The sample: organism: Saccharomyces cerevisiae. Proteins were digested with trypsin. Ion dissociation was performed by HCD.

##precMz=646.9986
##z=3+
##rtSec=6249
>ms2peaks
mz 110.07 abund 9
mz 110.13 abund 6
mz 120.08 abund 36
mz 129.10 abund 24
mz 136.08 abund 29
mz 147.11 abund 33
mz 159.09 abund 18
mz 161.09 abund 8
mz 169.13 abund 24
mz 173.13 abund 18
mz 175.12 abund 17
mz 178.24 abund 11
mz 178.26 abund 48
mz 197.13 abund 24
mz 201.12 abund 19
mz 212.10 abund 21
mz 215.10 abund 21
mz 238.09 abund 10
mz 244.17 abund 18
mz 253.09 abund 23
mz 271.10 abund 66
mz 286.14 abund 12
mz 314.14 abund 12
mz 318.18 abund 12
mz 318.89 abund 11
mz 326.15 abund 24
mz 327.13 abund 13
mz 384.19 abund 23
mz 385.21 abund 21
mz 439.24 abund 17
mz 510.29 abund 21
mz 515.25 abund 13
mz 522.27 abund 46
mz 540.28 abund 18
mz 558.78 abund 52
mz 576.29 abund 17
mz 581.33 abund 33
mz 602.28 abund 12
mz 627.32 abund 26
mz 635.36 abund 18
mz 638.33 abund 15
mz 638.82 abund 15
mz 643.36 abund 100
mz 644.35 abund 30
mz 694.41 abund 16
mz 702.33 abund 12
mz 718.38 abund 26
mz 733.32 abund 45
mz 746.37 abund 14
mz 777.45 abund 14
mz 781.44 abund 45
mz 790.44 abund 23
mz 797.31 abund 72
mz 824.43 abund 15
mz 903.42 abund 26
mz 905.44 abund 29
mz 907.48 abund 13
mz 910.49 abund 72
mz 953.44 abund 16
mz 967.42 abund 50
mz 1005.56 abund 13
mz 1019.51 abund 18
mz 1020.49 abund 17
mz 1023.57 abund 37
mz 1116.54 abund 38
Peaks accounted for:
imm. F 120.08
y1-H2O+ 129.10
y1+ 147.11
imm. W 159.09
a2+ 169.13
b2+ 197.13
TSP internal 286.14
PPM internal 326.15
PND internal 327.13
PPML internal 439.24
b5+ 522.27
PPMLT internal 540.28
y9++ 558.78
y10++ 602.28
PPMLTS internal 627.32
b6+ 635.36
y5+ 643.36
y6+ 790.44
y7+ 905.44
y8+ 1019.51
y9+ 1116.54
Interpretation: PVPPMLTSPNDFPNWVK
Conf.: very high
Molecular formula: C91H135N21O24S | Monoisotopic mass: 1937.9710 Da | Precursor mass error: +1.6 ppm | Matched intensity: 37% | Bond coverage: 10 of 16 | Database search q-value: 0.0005 | Observed mass: 1937.974 Da